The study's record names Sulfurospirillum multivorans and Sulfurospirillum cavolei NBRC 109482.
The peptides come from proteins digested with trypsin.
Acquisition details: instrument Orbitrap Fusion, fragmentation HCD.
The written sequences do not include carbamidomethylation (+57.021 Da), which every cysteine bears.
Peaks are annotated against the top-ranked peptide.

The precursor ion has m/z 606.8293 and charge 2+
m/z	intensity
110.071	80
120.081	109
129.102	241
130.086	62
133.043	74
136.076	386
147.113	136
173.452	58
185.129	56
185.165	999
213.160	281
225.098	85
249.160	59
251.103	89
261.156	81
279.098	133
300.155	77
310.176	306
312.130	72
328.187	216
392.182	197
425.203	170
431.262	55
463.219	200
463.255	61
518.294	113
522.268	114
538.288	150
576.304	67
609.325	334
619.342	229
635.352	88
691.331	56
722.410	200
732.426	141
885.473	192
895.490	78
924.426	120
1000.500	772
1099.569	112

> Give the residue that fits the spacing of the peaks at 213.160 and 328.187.
The spacing comes out at 115.027. That corresponds to aspartate (D), residue mass 115.027.

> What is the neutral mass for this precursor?
By the relation M = (m/z − 1.00728) × 2, M is 1211.644 Da.

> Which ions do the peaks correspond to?
147.113  y1+
310.176  y2+
425.203  y3+
538.288  y4+
609.325  y5+
722.410  y6+
885.473  y7+
1000.500  y8+
1099.569  y9+
213.160  b2+
328.187  b3+
129.102  y1-H2O+
130.086  y1-NH3+
185.165  a2+
185.129  internal IA
251.103  internal DY-CO
279.098  internal DY
300.155  internal ALD
392.182  internal DYI
463.219  internal DYIA
136.076  imm. Y

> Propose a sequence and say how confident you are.
LVDYIALDYK
Estimated confidence: 0.99
Likely interfering peptide: SHSPILCEYLTSGLNK (3+), giving b2+ 225.098, y2+ 261.156, b3+ 312.130, y4+ 431.262, y5+ 518.294, b5+ 522.268, y6+ 619.342, b6+ 635.352, y7+ 732.426, y8+ 895.490, b8+ 924.426